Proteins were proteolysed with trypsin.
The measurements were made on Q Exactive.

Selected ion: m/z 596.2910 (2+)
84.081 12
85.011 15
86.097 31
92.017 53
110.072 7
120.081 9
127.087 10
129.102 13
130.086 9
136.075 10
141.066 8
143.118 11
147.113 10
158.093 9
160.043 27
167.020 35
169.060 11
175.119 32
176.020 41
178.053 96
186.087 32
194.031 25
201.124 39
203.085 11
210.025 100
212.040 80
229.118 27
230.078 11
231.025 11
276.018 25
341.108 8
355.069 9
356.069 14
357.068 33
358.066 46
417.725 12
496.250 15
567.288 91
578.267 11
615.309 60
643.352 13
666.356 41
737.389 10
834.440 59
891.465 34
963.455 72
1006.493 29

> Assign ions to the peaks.
| m/z | ion |
|---|---|
| 175.12 | y1 |
| 496.25 | y4 |
| 567.29 | y5 |
| 666.36 | y6 |
| 737.39 | y7 |
| 834.44 | y8 |
| 417.73 | y8^2+ |
| 891.47 | y9 |
| 1006.49 | y10 |
| 186.09 | b2 |
| 169.06 | b2-NH3 |
| 341.11 | b4-NH3 |
| 158.09 | a2 |
| 120.08 | imm. F |

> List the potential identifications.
{"ANDGPAVASSFR": "99%"}

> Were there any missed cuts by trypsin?
None.